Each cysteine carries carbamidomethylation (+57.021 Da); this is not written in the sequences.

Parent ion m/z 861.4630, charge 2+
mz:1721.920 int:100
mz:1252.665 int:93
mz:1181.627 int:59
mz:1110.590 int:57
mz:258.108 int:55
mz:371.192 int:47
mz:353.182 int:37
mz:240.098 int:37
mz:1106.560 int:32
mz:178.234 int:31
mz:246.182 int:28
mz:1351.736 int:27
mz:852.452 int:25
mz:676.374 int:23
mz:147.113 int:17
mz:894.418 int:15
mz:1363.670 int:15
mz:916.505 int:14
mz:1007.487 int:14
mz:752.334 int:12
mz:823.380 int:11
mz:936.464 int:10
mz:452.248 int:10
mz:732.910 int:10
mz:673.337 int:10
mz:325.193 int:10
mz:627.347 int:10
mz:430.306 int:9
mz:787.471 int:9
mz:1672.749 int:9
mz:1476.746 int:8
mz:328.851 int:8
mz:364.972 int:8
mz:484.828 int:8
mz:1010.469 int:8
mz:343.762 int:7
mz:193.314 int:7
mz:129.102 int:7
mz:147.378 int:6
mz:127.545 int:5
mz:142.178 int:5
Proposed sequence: EQLVAAGHEQTQAIVK, probability 99%
Elemental formula: C74H124N22O25
Share of listed intensity explained: 76%
Species: Trichoplusia ni
Peak labels: 129.102 -> y1-H2O, 147.113 -> y1, 240.098 -> b2-H2O, 246.182 -> y2, 258.108 -> b2, 353.182 -> b3-H2O, 371.192 -> b3, 430.306 -> y4, 452.248 -> b4-H2O, 673.337 -> b13-H2O++, 676.374 -> y13++, 732.910 -> y14++, 787.471 -> y7, 852.452 -> parent-H2O++, 916.505 -> y8, 1110.590 -> y10, 1181.627 -> y11, 1252.665 -> y12, 1351.736 -> y13, 1363.670 -> b13, 1476.746 -> b14, 1721.920 -> parent

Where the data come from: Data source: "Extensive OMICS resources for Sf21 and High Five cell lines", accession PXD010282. The study covers Spodoptera frugiperda and Trichoplusia ni. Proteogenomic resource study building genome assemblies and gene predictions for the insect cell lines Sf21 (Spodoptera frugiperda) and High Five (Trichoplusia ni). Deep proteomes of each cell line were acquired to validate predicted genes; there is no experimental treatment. Conditions of this sample: strain: High Five; material: cells; extract: tryptic peptides, high pH reversed-phase prefractionated; method: MaxQuant Andromeda peak list, HCD FTMS. Proteolysis was carried out with trypsin. Processing: isotope clusters collapsed and converted to charge 1; other peaks left as measured.